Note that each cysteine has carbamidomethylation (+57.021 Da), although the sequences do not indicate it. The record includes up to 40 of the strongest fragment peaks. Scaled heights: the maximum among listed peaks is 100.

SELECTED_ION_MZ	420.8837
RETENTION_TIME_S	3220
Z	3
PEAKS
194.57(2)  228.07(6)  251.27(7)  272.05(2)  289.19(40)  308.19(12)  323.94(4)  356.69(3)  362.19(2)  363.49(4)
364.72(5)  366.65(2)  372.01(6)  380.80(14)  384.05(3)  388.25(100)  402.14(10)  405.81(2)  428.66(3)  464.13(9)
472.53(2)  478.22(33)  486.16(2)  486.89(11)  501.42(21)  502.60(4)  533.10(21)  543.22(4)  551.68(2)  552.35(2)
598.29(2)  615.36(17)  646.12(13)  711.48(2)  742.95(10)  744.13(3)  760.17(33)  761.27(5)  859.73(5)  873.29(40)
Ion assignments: [(388.25, "y(3)"), (289.19, "y(2)"), (873.29, "b(8)"), (760.17, "b(7)"), (501.42, "y(4)"), (533.10, "b(5)"), (615.36, "y(5)"), (380.80, "b(7)^2"), (646.12, "b(6)"), (308.19, "y(5)^2"), (486.89, "b(9)^2"), (402.14, "b(4)"), (251.27, "y(4)^2"), (364.72, "y(6)^2"), (761.27, "b(7) iso1"), (502.60, "y(4) iso1"), (323.94, "b(6)^2"), (384.05, "b(4)-H2O"), (194.57, "y(3)^2"), (598.29, "y(5)-NH3"), (551.68, "y(9)^2"), (272.05, "y(2)-NH3")]
Possible sequences:
1) ASNEMLNLVNR | 99%
Modifications: none
Chemical formula: C51H89N17O18S
Calculated mass: 1259.6292 Da
Error: +0.0 ppm
Share of listed intensity explained: 79%
Protein's organism: Nephila pilipes
Precursor neutral mass: 1259.629 Da

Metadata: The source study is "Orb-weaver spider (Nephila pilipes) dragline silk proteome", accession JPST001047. Organism: Nephila pilipes. Proteolysis: trypsin. The spectra were recorded on LTQ Orbitrap. Low-resolution MS/MS; allow 0.5 m/z on fragment masses.